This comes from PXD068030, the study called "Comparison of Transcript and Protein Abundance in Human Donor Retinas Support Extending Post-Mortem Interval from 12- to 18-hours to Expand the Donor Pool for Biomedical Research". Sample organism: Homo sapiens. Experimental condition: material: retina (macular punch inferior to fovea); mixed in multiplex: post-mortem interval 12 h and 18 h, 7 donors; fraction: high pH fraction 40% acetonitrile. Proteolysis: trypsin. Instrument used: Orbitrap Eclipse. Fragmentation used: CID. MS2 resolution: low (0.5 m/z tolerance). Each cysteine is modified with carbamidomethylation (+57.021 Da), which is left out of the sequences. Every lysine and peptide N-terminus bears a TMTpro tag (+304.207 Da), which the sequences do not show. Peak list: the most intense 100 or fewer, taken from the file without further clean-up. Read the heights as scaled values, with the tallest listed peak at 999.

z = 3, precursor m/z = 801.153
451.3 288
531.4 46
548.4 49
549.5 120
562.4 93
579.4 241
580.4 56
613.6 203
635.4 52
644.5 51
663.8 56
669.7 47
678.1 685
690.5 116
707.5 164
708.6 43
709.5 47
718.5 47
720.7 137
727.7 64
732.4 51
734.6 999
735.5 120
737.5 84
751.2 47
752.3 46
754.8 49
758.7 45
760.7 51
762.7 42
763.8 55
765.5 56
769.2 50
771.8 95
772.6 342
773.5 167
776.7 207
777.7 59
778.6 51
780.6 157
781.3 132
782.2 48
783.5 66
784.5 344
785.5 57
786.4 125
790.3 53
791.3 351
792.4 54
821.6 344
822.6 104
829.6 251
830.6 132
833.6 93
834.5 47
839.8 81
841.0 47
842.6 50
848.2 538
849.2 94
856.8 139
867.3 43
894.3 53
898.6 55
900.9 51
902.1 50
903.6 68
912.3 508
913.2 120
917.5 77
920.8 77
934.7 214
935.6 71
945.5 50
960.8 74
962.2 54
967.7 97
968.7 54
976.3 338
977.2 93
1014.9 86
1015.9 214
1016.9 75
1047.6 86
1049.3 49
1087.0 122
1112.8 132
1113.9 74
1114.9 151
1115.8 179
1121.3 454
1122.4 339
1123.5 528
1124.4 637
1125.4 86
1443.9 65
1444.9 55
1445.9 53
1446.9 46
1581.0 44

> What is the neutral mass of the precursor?
Using (m/z − 1.00728) × 3, the mass is 2400.437 Da.

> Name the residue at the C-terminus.
Lysine (K)

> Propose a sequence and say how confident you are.
- KFGGVQELLNQQK (99%)

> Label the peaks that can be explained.
451.3: y1; 549.5: b5++; 562.4: y2-NH3; 579.4: y2; 580.4: y2 iso1; 613.6: b6++; 678.1: b7++; 690.5: y3-NH3; 707.5: y3; 708.6: y3 iso1; 709.5: a1; 734.6: b8++; 737.5: b1; 791.3: b9++; 821.6: y4; 822.6: y4 iso1; 848.2: b10++; 912.3: b11++; 917.5: y5-NH3; 934.7: y5; 935.6: y5 iso1; 976.3: b12++; 1047.6: y6; 1443.9: y10-NH3; 1444.9: y10-NH3 iso1; 1581.0: b9

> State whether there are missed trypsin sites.
The number of missed sites is 1: after K1.

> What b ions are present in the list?
b1, b5, b6, b7, b8, b9, b10, b11 and b12.

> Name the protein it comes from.
ADP-ribose glycohydrolase OARD1 (OARD1, Q9Y530), residues 51 to 63.